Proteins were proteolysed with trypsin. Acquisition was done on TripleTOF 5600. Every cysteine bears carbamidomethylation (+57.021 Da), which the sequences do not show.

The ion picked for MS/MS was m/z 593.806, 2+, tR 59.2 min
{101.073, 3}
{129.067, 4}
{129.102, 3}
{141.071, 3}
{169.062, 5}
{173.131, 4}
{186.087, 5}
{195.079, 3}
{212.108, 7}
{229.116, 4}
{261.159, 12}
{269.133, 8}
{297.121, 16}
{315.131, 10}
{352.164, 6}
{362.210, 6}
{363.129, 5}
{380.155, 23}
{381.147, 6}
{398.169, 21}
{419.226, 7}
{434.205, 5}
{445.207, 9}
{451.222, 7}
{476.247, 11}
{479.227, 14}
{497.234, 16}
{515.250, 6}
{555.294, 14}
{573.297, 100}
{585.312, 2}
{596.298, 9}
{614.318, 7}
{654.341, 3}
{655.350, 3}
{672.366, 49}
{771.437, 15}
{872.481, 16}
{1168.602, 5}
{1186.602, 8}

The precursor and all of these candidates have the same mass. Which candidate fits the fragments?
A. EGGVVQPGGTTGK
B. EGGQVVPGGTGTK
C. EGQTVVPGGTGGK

C. Looking at matched b and y ions, we get 0 for A, 0 for B and 11 for C.

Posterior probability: 0.99
Ions assigned: 573.297: y7+ | 672.366: y8+ | 398.169: b4-H2O+ | 297.121: b3-H2O+ | 497.234: b5-H2O+ | 872.481: y10+ | 771.437: y9+ | 555.294: y7-H2O+ | 261.159: y3+ | 476.247: y6+ | 315.131: b3+ | 596.298: b6-H2O+ | 1186.602: p+ | 419.226: y5+ | 614.318: b6+ | 515.250: b5+ | 362.210: y4+ | 169.062: b2-H2O+ | 186.087: int GQ | 129.102: y1-H2O+ | 655.350: y8-NH3+ | 101.073: imm Q